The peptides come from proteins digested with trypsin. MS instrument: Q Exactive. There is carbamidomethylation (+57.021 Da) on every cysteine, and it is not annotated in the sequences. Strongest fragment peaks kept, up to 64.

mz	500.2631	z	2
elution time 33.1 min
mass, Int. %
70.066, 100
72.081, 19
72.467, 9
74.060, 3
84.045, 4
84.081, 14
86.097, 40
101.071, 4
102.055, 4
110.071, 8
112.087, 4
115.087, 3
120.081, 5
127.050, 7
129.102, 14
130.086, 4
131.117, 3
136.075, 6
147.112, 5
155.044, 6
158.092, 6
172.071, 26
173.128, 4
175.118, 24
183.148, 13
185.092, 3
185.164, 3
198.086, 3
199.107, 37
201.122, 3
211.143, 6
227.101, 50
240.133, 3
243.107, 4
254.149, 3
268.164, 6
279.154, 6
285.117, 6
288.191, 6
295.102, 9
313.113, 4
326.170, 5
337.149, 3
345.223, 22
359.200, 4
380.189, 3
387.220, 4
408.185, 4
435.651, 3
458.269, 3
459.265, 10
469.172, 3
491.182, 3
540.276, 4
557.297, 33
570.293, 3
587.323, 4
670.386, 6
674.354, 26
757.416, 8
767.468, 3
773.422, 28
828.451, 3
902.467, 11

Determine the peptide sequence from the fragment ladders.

Precursor (2+) at m/z 500.2631: neutral mass 998.512 Da.

y series (read from the C-terminus; start 19.018, water plus a proton):
y1 175.118: +156.100 = R
y3 345.223: +170.105 = a gap, perhaps A + V, or G + L/I
y5 557.297: +212.074 = a gap, perhaps D + P
y6 670.386: +113.089 = L/I
y7 757.416: +87.030 = S
y8 828.451: +71.035 = A
Delta (MH+ - last y): 171.07 = a gap, perhaps G + N

b series, reading in from the N-terminus, initial value a proton (1.007):
b2 172.071: +171.064 = a gap, perhaps G + N
b3 243.107: +71.036 = A
b? 540.276: +297.169 = a gap, left open

The complement of y 557.297 lies 97.05 from b 540.276: P
The complement of y 345.223 lies 115.03 from b 540.276: D

From these steps alone: <gap 171.064>ASLPD<gap 170.105>R. Each L may be isoleucine.

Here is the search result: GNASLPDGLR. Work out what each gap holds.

171.064: GN, 171.064 by calculation
170.105: GL, 170.106 by calculation
Peptide mass: 998.515 Da (calculated).

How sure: 0.99
Interpreted peaks:
y1	175.118
y3	345.223
y5	557.297
y5 2+	279.154
y6	670.386
y7	757.416
y8	828.451
b2	172.071
b3	243.107
b6	540.276
y1-NH3	158.092
b2-NH3	155.044
b4-NH3	313.113
internal-SL-CO	173.128
internal-LP-CO	183.148
internal-SL	201.122
internal-LP	211.143
internal-LPD	326.170
imm. P	70.066
imm. L/I	86.097
imm. R-NH3	112.087